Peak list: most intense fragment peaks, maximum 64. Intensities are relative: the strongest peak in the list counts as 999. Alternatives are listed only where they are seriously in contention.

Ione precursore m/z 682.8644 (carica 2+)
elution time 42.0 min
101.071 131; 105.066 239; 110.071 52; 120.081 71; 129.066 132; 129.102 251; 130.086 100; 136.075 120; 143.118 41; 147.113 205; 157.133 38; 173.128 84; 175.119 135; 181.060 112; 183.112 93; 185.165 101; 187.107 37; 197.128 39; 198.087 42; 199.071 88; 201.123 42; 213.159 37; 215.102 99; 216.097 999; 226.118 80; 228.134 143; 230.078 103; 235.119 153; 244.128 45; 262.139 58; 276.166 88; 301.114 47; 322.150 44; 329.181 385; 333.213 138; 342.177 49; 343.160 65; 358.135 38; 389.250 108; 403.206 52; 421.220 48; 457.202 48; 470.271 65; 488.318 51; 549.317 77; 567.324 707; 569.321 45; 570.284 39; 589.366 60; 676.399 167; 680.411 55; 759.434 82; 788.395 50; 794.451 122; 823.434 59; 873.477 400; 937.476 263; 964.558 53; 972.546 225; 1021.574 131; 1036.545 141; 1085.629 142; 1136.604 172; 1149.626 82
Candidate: SQLVNM(+15.99)STVLTR
Estimated probability: 99%
Not ruled out: -
Modifications: oxidation on M6; Chemical formula: C56H101N17O20S; Monoisotopic mass: 1363.7130 Da; Intensity explained: 45%; Bond coverage: 10 of 11; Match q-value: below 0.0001; Precursor neutral mass: 1363.714 Da; Residues whose order the peaks leave open: S1-Q2
Identified fragments: {"b2": 216.097, "y8-CH4SO": 873.477, "b3": 329.181, "y8": 937.476, "y9-CH4SO": 972.546, "y6": 676.399, "y10-CH4SO": 1085.629, "y9": 1036.545, "y1": 175.119, "immonium Q": 101.071, "y3": 389.250, "y2": 276.166, "b2-NH3": 199.071, "y7-CH4SO": 759.434, "y10": 1149.626, "y5": 589.366, "y7": 823.434, "y4": 488.318, "b2-H2O": 198.087}

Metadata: The origin of the sample is Drosophila melanogaster. Peptides were produced with trypsin as the protease. Run on Q Exactive, fragmented with HCD.